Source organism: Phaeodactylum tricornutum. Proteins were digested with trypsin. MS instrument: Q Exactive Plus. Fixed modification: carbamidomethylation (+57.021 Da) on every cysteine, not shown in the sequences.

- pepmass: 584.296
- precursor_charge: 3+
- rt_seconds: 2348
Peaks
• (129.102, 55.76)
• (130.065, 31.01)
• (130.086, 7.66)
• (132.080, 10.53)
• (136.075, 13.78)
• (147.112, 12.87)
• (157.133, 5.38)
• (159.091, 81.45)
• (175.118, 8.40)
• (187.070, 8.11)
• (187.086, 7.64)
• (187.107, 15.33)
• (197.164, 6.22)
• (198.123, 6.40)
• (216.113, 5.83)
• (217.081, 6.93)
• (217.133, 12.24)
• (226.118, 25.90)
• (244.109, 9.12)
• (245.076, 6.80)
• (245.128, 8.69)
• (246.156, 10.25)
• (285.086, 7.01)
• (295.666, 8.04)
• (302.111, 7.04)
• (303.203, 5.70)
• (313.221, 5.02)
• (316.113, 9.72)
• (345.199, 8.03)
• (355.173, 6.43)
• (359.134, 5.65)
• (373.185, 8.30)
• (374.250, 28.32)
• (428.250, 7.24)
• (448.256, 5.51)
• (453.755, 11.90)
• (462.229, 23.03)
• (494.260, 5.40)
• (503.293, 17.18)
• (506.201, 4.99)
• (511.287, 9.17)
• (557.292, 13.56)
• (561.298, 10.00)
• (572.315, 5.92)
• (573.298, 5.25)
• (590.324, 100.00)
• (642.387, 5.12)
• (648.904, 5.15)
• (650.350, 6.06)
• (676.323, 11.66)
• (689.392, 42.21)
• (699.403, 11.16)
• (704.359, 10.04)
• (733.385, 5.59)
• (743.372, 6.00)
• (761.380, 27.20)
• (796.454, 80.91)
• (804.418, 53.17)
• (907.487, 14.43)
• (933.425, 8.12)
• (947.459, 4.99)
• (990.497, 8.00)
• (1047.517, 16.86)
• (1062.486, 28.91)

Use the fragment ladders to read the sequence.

The precursor, m/z 584.296 with charge state 3+, has neutral mass 1749.866 Da.

y series read C-terminus first; origin at water plus a proton (19.018):
y1 147.112: +128.094 = K
y3 374.250: +227.138 = possibly A + R, or L/I + N, or Q + V (order not shown)
y4 503.293: +129.043 = E
y5 590.324: +87.031 = S
y6 689.392: +99.068 = V
y7 804.418: +115.026 = D
y8 990.497: +186.079 = W
y9 1047.517: +57.020 = G
The last y ion falls 703.36 short of MH+, which corresponds to residues not identified by this step

b series, N-terminal end first, starting from the mass of a proton (1.007):
b(n) 313.221: +312.214 = maybe R + R
b(n) 428.250: +115.029 = D
b(n) 557.292: +129.042 = E
b(n) 704.359: +147.067 = F
b(n) 761.380: +57.021 = G
b(n) 947.459: +186.079 = W
b(n) 1062.486: +115.027 = D

Combined: [312.214 Da]DEFGWDVSE[227.138 Da]K. These steps give only the mass of each gap.

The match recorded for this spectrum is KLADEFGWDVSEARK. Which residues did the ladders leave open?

KLA weighs 312.216, for the gap of 312.214.
AR weighs 227.138, for the gap of 227.138.
Calculated mass 1749.869 Da; observed 1749.866 Da.

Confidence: firm
Fragment annotation:
- 147.11: y1
- 374.25: y3
- 503.29: y4
- 590.32: y5
- 295.67: y5(2+)
- 689.39: y6
- 345.20: y6(2+)
- 804.42: y7
- 990.50: y8
- 1047.52: y9
- 313.22: b3
- 428.25: b4
- 557.29: b5
- 704.36: b6
- 761.38: b7
- 947.46: b8
- 1062.49: b9
- 129.10: y1-H2O
- 130.09: y1-NH3
- 572.32: y5-H2O
- 573.30: y5-NH3
- 743.37: b7-H2O
- 733.39: a7
- 187.07: internal-AD
- 187.11: internal-VS
- 216.11: internal-GW-CO
- 217.08: internal-SE
- 244.11: internal-GW
- 245.08: internal-DE
- 302.11: internal-WD
- 316.11: internal-ADE
- 359.13: internal-GWD
- 506.20: internal-FGWD
- 159.09: imm. W
Probable second peptide in the scan: FPQPGPIEGVK [z=2] - b2 245.13, y3 303.20, b3 373.19, y7 699.40, y8 796.45